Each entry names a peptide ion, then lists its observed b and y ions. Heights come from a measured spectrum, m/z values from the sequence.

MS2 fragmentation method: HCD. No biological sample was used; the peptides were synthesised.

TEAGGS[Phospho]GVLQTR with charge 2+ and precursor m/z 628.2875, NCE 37
175.12 24 y1
231.10 100 b2
276.17 28 y2
302.13 10 b3
404.23 38 y3
517.31 90 y4
616.38 14 y5
673.40 33 y6
840.40 3 y7
954.44 7 y9
1025.48 9 y10

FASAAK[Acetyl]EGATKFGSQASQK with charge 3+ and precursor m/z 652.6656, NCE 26
147.11 2 y1
219.11 19 b2
306.14 5 b3
448.22 1 b5
490.76 1 y9^2
541.29 2 y10^2
605.31 6 y12^2
669.84 12 y13^2
705.35 4 y7
754.89 17 y14^2
790.41 33 y15^2
825.93 21 y16^2
852.42 5 y8
869.44 100 y17^2
904.96 20 y18^2
1081.56 1 y10
1209.62 2 y12
1338.66 1 y13

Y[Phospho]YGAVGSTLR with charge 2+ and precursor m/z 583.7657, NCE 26
175.12 3 y1
288.20 2 y2
389.25 5 y3
407.10 24 b2
462.25 4 y9^2
464.12 42 b3
476.28 6 y4
533.30 76 y5
535.16 23 b4
632.37 55 y6
634.23 11 b5
691.25 1 b6
703.41 16 y7
760.43 100 y8
923.49 4 y9

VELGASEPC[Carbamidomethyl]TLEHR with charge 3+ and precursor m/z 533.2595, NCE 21
229.12 37 b2
342.20 5 b3
456.72 6 y7^2
521.24 1 y8^2
564.76 7 y9^2
600.28 6 y10^2
628.79 41 y11^2
685.33 100 y12^2
686.34 2 b7
749.85 11 y13^2
912.44 5 y7

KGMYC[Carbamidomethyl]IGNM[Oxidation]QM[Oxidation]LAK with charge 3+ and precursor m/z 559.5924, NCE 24
147.11 31 y1
186.12 2 b2
218.15 30 y2
317.16 6 b3
320.63 28 b5^2
331.23 19 y3
377.19 22 y6^2
405.69 9 b7^2
434.21 22 y7^2
462.72 23 y8^2
478.27 18 y4
480.23 22 b4
519.26 14 y9^2
536.22 34 b9^2
599.27 4 y10^2
600.25 9 b10^2
606.33 34 y5
640.26 100 b5
673.77 19 b11^2
730.31 6 b12^2
753.34 59 b6
765.83 3 b13^2
810.36 18 b7
867.41 23 y7
924.41 67 b8
1037.51 2 y9

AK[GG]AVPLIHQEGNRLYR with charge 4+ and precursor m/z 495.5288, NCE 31
175.12 3 y1
291.17 2 b5^2
314.18 7 b2
385.22 4 b3
389.72 5 y6^2
391.54 16 y9^3
429.23 5 y10^3
454.24 5 y7^2
466.92 2 y11^3
484.29 7 b4
499.28 100 y12^3
518.27 22 y8^2
532.30 7 y13^3
555.98 5 y14^3
581.34 2 b5
586.80 49 y9^2
636.69 2 y15^3
643.34 28 y10^2
694.42 6 b6
699.88 14 y11^2
748.41 61 y12^2
797.94 3 y13^2
807.51 2 b7
833.46 4 y14^2

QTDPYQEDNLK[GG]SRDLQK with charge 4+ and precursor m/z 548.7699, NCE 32
147.11 21 y1
230.11 12 b2
275.17 9 y2
345.14 27 b3
373.71 5 y6^2
388.26 17 y3
442.19 43 b4
494.78 32 y7^2
551.32 24 y8^2
584.30 6 y13^3
605.26 31 b5
608.34 45 y9^2
616.65 26 y14^3
665.86 72 y10^2
730.38 100 y11^2
733.32 8 b6
746.42 28 y6
794.41 42 y12^2
875.94 27 y13^2
924.47 6 y14^2
988.55 19 y7

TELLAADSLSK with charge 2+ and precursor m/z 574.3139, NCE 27
147.11 3 y1
231.10 100 b2
234.14 5 y2
344.18 55 b3
347.23 3 y3
402.73 2 y8^2
434.26 8 y4
457.27 9 b4
459.27 6 y9^2
528.30 4 b5
549.29 9 y5
620.33 32 y6
691.36 90 y7
804.45 71 y8
917.53 77 y9
1046.57 2 y10

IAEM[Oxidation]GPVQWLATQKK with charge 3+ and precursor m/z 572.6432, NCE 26
147.11 6 y1
185.13 34 b2
275.21 4 y2
314.17 8 b3
437.76 6 y7^2
461.21 4 b4
501.79 4 y8^2
504.31 10 y4
518.23 4 b5
551.32 10 y9^2
575.35 36 y5
599.85 10 y10^2
628.36 46 y11^2
688.44 20 y6
701.88 38 y12^2
714.35 8 b7
766.40 90 y13^2
801.92 100 y14^2
842.41 14 b8
874.51 26 y7
1002.57 6 y8
1028.49 8 b9

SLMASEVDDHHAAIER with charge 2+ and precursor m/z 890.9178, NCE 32
175.12 29 y1
201.12 68 b2
304.16 18 y2
332.16 41 b3
403.20 17 b4
417.25 14 y3
474.74 10 y8^2
488.28 35 y4
490.23 8 b5
532.25 9 y9^2
559.32 52 y5
581.78 19 y10^2
619.28 6 b6
646.30 12 y11^2
689.82 45 y12^2
696.38 61 y6
718.34 7 b7
725.34 42 y13^2
790.86 61 y14^2
833.44 100 y7
847.40 6 y15^2
948.46 43 y8
1063.49 73 y9
1085.46 15 b10
1162.56 61 y10
1222.52 10 b11
1291.60 32 y11
1293.55 11 b12
1364.59 4 b13
1378.63 82 y12
1449.67 49 y13
1477.67 3 b14
1580.71 18 y14
1606.72 8 b15

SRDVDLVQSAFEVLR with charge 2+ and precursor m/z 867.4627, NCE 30
175.12 39 y1
244.14 11 b2
288.20 6 y2
359.17 16 b3
387.27 20 y3
457.24 3 b8^2
458.24 8 b4
516.31 3 y4
536.28 4 b10^2
573.26 100 b5
663.38 3 y5
674.33 4 b12^2
686.35 8 b6
734.42 4 y6
785.42 8 b7
821.45 16 y7
913.47 9 b8
949.51 25 y8
1048.58 21 y9
1071.54 8 b10
1161.66 97 y10
1276.69 22 y11
1347.65 22 b12
1375.76 16 y12
1446.72 10 b13
1490.78 17 y13
1559.81 22 b14

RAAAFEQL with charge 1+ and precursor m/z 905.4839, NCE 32
228.15 11 b2
260.16 11 y2
299.18 6 b3
370.22 12 b4
389.20 8 y3
517.29 9 b5
646.33 100 b6
774.39 29 b7

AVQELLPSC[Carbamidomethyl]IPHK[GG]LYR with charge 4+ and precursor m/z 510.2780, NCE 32
171.11 11 b2
175.12 6 y1
299.17 17 b3
338.18 5 y2
415.74 6 y5^2
428.21 51 b4
451.27 8 y3
462.24 53 y10^3
464.26 41 y6^2
520.80 5 y7^2
541.30 29 b5
600.82 12 y8^2
644.33 31 y9^2
654.38 2 b6
692.86 89 y10^2
749.40 4 y11^2
830.46 8 y5
927.52 100 y6
1040.60 7 y7
1200.63 3 y8
1287.66 3 y9

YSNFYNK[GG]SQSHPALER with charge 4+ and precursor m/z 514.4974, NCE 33
175.12 12 y1
251.10 11 b2
293.17 28 y5^2
304.16 4 y2
361.70 6 y6^2
365.15 7 b3
405.22 8 y7^2
417.25 8 y3
422.89 2 y10^3
460.90 3 y11^3
469.25 5 y8^2
488.28 12 y4
512.21 5 b4
512.76 47 y9^2
515.26 8 y12^3
564.28 10 y13^3
585.34 100 y5
602.30 4 y14^3
631.31 5 y15^3
633.83 22 y10^2
675.28 2 b5
690.85 27 y11^2
722.39 12 y6
772.38 26 y12^2
809.43 21 y7
845.92 9 y13^2
937.48 5 y8
1024.52 14 y9